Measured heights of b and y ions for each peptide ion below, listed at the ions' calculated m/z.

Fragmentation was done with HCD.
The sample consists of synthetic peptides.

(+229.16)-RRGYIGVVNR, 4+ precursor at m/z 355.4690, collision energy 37
932.563 / 44 = b6
762.457 / 44 = b4
599.394 / 33 = b3
544.320 / 166 = y5
516.319 / 33 = b7 2+
487.299 / 100 = y4
466.785 / 355 = b6 2+
438.274 / 244 = b5 2+
388.230 / 777 = y3
386.271 / 55 = b1
381.732 / 311 = b4 2+
311.526 / 33 = b6 3+
300.201 / 133 = b3 2+
289.162 / 500 = y2
271.690 / 33 = b2 2+
254.824 / 78 = b4 3+
200.469 / 133 = b3 3+
181.462 / 55 = b2 3+
175.119 / 999 = y1

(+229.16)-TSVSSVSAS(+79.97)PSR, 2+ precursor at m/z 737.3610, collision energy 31
948.520 / 60 = b8
877.483 / 220 = b7
790.451 / 260 = b6
691.382 / 220 = b5
604.350 / 130 = b4
517.318 / 190 = b3
418.250 / 180 = b2
359.204 / 999 = y3
331.218 / 220 = b1
262.151 / 30 = y2
175.119 / 410 = y1

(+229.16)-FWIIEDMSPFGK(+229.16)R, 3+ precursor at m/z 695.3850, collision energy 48
1521.830 / 20 = y11
1408.746 / 40 = y10
1295.661 / 40 = y9
1251.628 / 20 = b8
1166.619 / 50 = y8
1164.596 / 10 = b7
1051.592 / 100 = y7
1033.556 / 150 = b6
920.552 / 50 = y6
918.529 / 50 = b5
833.519 / 110 = y5
789.486 / 130 = b4
736.467 / 30 = y4
704.876 / 30 = y10 2+
676.402 / 619 = b3
589.398 / 40 = y3
583.813 / 10 = y8 2+
563.318 / 849 = b2
526.300 / 230 = y7 2+
460.779 / 40 = y6 2+
417.263 / 130 = y5 2+
377.239 / 999 = b1
295.203 / 20 = y3 2+
175.119 / 360 = y1

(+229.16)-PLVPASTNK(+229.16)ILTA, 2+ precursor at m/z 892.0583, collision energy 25
1343.810 / 60 = y11
1244.741 / 579 = y10
1147.688 / 20 = y9
1076.651 / 20 = y8
989.619 / 20 = y7
847.534 / 290 = b12 2+
797.011 / 360 = b11 2+
774.529 / 20 = y5
740.469 / 220 = b10 2+
707.465 / 20 = b5
683.927 / 70 = b9 2+
539.375 / 999 = b3
440.307 / 170 = b2

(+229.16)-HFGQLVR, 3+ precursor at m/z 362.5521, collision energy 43
719.420 / 20 = y6
572.352 / 130 = y5
571.319 / 40 = b3
515.330 / 50 = y4
514.298 / 40 = b2
387.271 / 170 = y3
367.229 / 999 = b1
286.163 / 40 = b3 2+
274.187 / 260 = y2
258.169 / 20 = y4 2+
257.652 / 20 = b2 2+
184.118 / 190 = b1 2+
175.119 / 739 = y1

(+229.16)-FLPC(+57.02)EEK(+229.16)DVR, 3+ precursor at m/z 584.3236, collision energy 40
1261.641 / 30 = y8
1005.491 / 10 = b6
876.449 / 10 = b5
788.926 / 20 = b9 2+
747.406 / 20 = b4
739.392 / 410 = b8 2+
687.866 / 50 = y9 2+
681.878 / 20 = b7 2+
631.324 / 130 = y8 2+
490.323 / 300 = b2
438.261 / 20 = y5 2+
389.214 / 10 = y3
377.239 / 300 = b1
373.740 / 10 = y4 2+
274.187 / 999 = y2
175.119 / 220 = y1

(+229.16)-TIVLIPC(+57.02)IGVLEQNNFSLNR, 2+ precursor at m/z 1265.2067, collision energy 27
1873.959 / 20 = y16
1760.875 / 210 = y15
1390.707 / 30 = y12
1295.796 / 10 = b10
1234.617 / 30 = y10
1139.706 / 30 = b8
1121.533 / 10 = y9
992.491 / 30 = y8
937.483 / 10 = y16 2+
880.941 / 40 = y15 2+
769.539 / 999 = b5
750.389 / 20 = y6
656.454 / 350 = b4
543.370 / 160 = b3
489.278 / 10 = y4
444.302 / 90 = b2
331.218 / 40 = b1
289.162 / 10 = y2
175.119 / 20 = y1